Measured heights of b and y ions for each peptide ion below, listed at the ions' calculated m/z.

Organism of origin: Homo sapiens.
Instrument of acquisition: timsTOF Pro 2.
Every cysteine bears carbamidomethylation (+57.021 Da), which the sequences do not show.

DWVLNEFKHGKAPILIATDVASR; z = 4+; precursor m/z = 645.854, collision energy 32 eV
302.114 100 "b2+"
719.368 86 "y7+"
547.283 60 "y5+"
432.257 59 "y4+"
874.978 49 "b15++"
648.331 38 "y6+"
832.452 36 "y8+"
945.536 13 "y9+"

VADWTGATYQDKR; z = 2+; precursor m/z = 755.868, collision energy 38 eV
1039.517 100 "y9+"
810.410 88 "y6+"
938.469 65 "y8+"
701.325 58 "b7+"
286.140 53 "b3+"
303.214 53 "y2+"
472.219 43 "b4+"
709.363 43 "y5+"
1225.596 32 "y10+"
573.267 24 "b5+"
881.448 22 "y7+"
630.288 21 "b6+"
418.241 20 "y3+"
546.299 19 "y4+"
1411.660 18 "y12+"
1340.623 8 "y11+"

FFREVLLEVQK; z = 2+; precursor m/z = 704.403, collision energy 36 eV
275.171 100 "y2+"
792.440 75 "b6+"
1034.567 74 "b8+"
580.288 58 "b4+"
1133.635 48 "b9+"
451.245 42 "b3+"
503.282 40 "y4+"
374.240 29 "y3+"
295.144 28 "b2+"
679.356 27 "b5+"
905.524 25 "b7+"
1261.694 25 "b10+"
828.519 22 "y7+"
616.366 13 "y5+"

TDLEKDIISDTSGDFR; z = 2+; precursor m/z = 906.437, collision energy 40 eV
322.187 100 "y2+"
1353.664 83 "y12+"
884.374 81 "y8+"
797.342 80 "y7+"
997.458 77 "y9+"
437.214 76 "y3+"
1490.686 75 "b14+"
587.304 61 "b5+"
459.209 49 "b4+"
1110.543 45 "y10+"
702.330 39 "b6+"
494.236 36 "y4+"
1225.570 36 "y11+"
928.499 32 "b8+"
682.315 31 "y6+"
1130.558 27 "b10+"
815.415 13 "b7+"

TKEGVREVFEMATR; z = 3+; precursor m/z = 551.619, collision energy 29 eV
712.354 100 "y12++"
359.193 45 "b3+"
450.251 41 "b8++"
416.214 27 "b4+"
647.832 27 "y11++"
478.244 26 "y4+"
515.282 24 "b5+"
523.785 23 "b9++"
982.466 20 "y8+"
899.495 17 "b8+"
607.287 14 "y5+"
619.322 13 "y10++"
569.787 13 "y9++"
754.355 12 "y6+"
689.345 12 "b12++"
776.401 6 "y13++"
400.717 5 "b7++"
853.424 5 "y7+"